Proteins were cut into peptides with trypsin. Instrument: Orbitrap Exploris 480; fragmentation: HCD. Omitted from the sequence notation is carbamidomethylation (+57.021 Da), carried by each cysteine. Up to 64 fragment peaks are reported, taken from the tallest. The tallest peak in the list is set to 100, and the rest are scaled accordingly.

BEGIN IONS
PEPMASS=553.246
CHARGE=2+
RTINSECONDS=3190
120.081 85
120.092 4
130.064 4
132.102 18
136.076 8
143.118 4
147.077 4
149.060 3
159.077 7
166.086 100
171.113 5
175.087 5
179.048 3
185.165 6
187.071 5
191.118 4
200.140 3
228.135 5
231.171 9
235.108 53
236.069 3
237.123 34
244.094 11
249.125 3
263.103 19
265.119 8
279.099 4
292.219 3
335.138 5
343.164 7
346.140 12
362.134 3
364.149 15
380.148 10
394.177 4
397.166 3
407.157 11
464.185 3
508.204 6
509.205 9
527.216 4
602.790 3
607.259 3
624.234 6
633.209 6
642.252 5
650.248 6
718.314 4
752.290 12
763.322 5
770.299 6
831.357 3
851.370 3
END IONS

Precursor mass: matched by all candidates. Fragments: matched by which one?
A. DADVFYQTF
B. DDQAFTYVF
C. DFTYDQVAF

C. For the b and y ions, the match counts are 2 for A, 1 for B and 6 for C.

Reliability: 0.99
Labelled peaks: immonium F = 120.08; immonium Y = 136.08; int(VA-CO) = 143.12; y1 = 166.09; int(VA) = 171.11; int(QV-CO) = 200.14; int(QV) = 228.14; a2 = 235.11; y2 = 237.12; int(DQ) = 244.09; int(FT) = 249.13; b2 = 263.10; int(TY) = 265.12; int(YD) = 279.10; b3-H2O = 346.14; int(TYD-H2O) = 362.13; b3 = 364.15; int(TYD) = 380.15; int(YDQ) = 407.16; int(TYDQ) = 508.20; b4-H2O = 509.21; b4 = 527.22; b5-H2O = 624.23; b6-H2O = 752.29; b6 = 770.30; b7-H2O = 851.37